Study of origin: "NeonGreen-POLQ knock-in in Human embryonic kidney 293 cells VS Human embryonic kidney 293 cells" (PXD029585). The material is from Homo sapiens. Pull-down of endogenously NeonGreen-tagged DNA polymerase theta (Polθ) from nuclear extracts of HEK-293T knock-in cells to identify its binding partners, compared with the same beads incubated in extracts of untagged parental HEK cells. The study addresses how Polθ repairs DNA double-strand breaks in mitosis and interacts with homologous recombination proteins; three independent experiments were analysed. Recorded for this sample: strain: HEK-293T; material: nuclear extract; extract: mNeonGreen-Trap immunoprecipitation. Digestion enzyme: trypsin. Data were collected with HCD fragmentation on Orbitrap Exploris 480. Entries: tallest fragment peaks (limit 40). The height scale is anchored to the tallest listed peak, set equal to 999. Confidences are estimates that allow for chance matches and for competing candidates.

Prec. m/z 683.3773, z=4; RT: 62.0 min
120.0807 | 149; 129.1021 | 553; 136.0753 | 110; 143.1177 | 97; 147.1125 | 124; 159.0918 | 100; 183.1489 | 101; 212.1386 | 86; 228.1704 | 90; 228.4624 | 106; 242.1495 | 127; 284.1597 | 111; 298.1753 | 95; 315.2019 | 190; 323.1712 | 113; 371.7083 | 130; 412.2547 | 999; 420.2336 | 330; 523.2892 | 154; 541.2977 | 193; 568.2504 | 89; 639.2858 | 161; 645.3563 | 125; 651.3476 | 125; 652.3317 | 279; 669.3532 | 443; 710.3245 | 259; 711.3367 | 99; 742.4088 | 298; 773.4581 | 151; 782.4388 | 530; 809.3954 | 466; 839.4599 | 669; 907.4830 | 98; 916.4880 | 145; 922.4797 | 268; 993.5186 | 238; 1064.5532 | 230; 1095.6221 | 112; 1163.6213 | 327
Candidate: AVEMHAAVIAAVKPLSSSSVLQEPPAK - 0.99
Modifications: none
Elemental formula: C121H204N32O37S
Monoisotopic mass: 2729.4786 Da
Precursor mass error: +0.6 ppm
Matched intensity: 67%
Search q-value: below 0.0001
Organism: Homo sapiens
Precursor neutral mass: 2729.480 Da
Order not shown by the fragments: A1-H5, K13-V20, P25-A26
Fragment matches: 129.1021 y1-H2O, 143.1177 a2, 147.1125 y1, 242.1495 LQ internal, 298.1753 y3-NH3, 315.2019 y3, 412.2547 y4, 523.2892 y15+++, 541.2977 y5, 568.2504 b5, 639.2858 b6, 651.3476 y6-H2O, 652.3317 y6-NH3, 669.3532 y6, 710.3245 b7, 782.4388 y7, 809.3954 b8, 916.4880 b19-H2O++, 922.4797 b9, 993.5186 b10, 1064.5532 b11, 1163.6213 b12
Looks chimeric with: VKPTFSLPPQLPPPVNTSK, 3+, precursor 683.06. Ions: 228.1704 b2, 645.3563 y6, 742.4088 y7, 773.4581 b7, 839.4599 y8, 1095.6221 b10